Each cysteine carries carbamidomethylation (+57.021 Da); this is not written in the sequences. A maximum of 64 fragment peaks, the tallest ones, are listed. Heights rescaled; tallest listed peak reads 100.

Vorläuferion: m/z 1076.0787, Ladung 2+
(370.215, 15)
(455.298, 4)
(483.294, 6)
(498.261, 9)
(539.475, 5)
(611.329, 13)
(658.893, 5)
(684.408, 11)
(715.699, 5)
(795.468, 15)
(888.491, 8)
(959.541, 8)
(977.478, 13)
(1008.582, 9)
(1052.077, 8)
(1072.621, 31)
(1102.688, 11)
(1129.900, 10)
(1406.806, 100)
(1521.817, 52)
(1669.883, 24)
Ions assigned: 498.261 [y4], 611.329 [y5], 795.468 [y7], 1008.582 [y9], 1406.806 [y13], 1521.817 [y14], 370.215 [b4], 483.294 [b5]
Suggested sequence: GAQLLM(ox)DPSTLNVAIISTYK
How sure: 90%
Calculated mass: 2150.1293 Da; Explained intensity: 60%; Bond coverage: 8 of 19; Stretches of unproven order: G1-L4, P8-L11, N12-V13, A14-I15, S17-K20

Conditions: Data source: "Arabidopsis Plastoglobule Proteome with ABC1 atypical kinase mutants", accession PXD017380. organism=Arabidopsis thaliana. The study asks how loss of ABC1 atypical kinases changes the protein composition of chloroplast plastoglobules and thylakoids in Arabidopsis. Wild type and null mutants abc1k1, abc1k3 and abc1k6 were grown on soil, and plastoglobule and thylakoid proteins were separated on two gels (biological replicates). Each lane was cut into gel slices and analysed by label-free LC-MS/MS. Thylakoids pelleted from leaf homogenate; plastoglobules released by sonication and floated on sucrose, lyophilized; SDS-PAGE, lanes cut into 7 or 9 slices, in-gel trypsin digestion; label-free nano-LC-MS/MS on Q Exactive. Protease used: trypsin. Analysis was carried out on Q Exactive.